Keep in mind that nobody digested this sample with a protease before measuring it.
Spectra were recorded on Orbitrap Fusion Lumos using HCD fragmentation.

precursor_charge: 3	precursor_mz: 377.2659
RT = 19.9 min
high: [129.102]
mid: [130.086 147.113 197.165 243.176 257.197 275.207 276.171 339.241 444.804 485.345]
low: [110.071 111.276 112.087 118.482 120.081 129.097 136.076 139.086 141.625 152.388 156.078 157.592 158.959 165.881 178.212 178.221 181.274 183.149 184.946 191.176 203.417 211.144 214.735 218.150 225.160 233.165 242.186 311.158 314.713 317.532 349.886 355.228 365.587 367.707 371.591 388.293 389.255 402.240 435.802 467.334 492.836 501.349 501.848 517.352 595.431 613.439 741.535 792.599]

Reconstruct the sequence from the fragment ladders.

The precursor m/z of 377.2659 at charge 3+ translates to a neutral mass of 1128.776 Da.

y ladder as read from the C-terminus, with water plus a proton (19.018) as the base:
y1 147.113: +128.095 = K
y2 275.207: +128.094 = K
y3 388.293: +113.086 = L/I
y4 485.345: +97.052 = P
y5 613.439: +128.094 = K
y6 741.535: +128.096 = K
Between the last y ion and the whole peptide (MH+): 388.25 = an open gap

The b series is read from the N-terminus and starts from a proton (1.007):
b2 242.186: +241.179 = a mass that would fit K + L/I
b3 389.255: +147.069 = F
b4 517.352: +128.097 = K

These singly charged ions give only part of the sequence: <gap 241.179>FKKPLKK. I and L are not distinguished.

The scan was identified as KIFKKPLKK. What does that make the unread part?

KI accounts for the 241.179 gap (calc. 241.179).
Its calculated mass is 1128.775 Da, and the precursor gives 1128.776.

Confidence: 99%
Fragment matches:
- 120.08: imm F
- 129.10: y1-H2O
- 130.09: y1-NH3
- 147.11: y1
- 225.16: b2-NH3
- 242.19: b2
- 243.18: y4++
- 257.20: y2-H2O
- 275.21: y2
- 314.71: b5-NH3++
- 339.24: internal-KPL
- 371.59: prec-NH3+++
- 388.29: y3
- 389.26: b3
- 444.80: y7++
- 467.33: y4-H2O
- 485.35: y4
- 492.84: y8-NH3++
- 501.35: y8++
- 517.35: b4
- 613.44: y5
- 741.54: y6